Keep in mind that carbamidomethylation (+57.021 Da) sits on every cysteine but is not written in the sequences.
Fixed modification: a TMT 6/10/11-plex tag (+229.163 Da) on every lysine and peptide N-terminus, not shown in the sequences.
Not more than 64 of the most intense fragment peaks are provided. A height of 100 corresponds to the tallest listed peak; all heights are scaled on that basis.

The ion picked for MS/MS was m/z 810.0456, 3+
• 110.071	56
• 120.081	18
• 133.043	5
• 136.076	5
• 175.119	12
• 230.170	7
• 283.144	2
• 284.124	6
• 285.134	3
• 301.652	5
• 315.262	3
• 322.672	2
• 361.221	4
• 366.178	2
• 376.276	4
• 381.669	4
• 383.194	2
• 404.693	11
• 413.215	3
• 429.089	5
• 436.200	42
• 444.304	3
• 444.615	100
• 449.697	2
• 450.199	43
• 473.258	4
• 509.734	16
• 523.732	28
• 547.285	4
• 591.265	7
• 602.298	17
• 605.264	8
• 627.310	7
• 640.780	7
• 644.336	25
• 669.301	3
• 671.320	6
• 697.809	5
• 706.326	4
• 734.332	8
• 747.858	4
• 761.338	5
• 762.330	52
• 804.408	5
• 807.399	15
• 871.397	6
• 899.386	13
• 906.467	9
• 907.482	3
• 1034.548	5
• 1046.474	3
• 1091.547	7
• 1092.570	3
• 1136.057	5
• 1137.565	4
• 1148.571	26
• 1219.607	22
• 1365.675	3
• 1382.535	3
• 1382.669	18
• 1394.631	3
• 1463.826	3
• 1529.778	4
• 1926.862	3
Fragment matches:
y1 +R: 175.119
y3 +VS: 361.221
y5 +GE: 547.285
y6 +P: 644.336
y6^2: 322.672
y7 +Y: 807.399
y8 +V: 906.467
y10 +GQ: 1091.547
y11 +G: 1148.571
y12 +A: 1219.607
y13 +Y: 1382.669
b2 +EN: 473.258
b3 +E: 602.298
b4 +C: 762.330
b5 +H: 899.386
b5^2: 450.199
b6^2 +F: 523.732
b7^2 +Y: 605.264
b8^2 +A: 640.780
b10^2 +GG: 697.809
y6-17: 627.310
a4: 734.332
a5: 871.397
internal PGE: 284.124
internal HF: 285.134
internal PGEV: 383.194
immonium H: 110.071
immonium F: 120.081
immonium C(cam): 133.043
immonium Y: 136.076
intact tag: 230.170
Potential peptides:
1. ENECHFYAGGQVYPGEVSR	0.99
Modifications: only the fixed ones
Formula: C103[13C]4H155N28[15N]O34S
Mass error: +1.4 ppm
Intensity explained: 62%
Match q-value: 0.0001
Taxon: Rattus norvegicus
Observed mass: 2427.115 Da
Order taken from the database: E1-N2, G15-E16, V17-S18

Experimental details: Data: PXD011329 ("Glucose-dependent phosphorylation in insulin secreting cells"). Organism: Rattus norvegicus. Conditions of this sample: strain: INS-1E; material: cell lysate; medium: Krebs-Ringer bicarbonate HEPES buffer; multiplexed conditions: high glucose 16.7 mM and low glucose 2.5 mM at 5, 30 and 60 min. Digestion protease: trypsin. Mass spectrometer: LTQ Orbitrap Elite.